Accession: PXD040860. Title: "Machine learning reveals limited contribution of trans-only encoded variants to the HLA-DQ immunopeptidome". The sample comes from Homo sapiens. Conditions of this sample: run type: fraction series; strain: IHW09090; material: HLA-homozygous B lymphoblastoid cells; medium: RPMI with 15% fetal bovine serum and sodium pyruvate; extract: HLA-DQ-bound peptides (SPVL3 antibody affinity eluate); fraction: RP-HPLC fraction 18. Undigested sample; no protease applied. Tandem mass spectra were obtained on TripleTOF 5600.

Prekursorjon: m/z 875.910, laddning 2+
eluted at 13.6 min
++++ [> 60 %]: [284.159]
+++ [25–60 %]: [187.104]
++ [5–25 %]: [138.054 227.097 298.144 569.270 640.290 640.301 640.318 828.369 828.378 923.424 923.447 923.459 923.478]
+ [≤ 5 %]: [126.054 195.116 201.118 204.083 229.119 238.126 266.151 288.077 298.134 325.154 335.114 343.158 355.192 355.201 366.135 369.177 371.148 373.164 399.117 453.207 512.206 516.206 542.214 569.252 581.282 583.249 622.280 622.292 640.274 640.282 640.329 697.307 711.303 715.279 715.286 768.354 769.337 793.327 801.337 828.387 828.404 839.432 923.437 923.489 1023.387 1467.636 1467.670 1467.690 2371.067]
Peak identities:
187.104 → y2
284.159 → y3
355.201 → y4
581.282 → y6
923.447 → y10
229.119 → b2
828.369 → b9
1467.670 → b16
266.151 → y3-H2O
343.158 → internal PASS
569.252 → internal PASSPE
Proposed peptides:
1. VEDGDIAGAPASSPEAPPA (probable)
Modified residues: none | Chemical formula: C74H115N19O30 | Theoretical neutral mass: 1749.8057 Da | Explained intensity: 44% | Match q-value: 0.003 | Protein's organism: Homo sapiens | Measured neutral mass: 1749.805 Da | Order taken from the database: V1-E2, D3-A9, P10-S13, P14-E15, P18-A19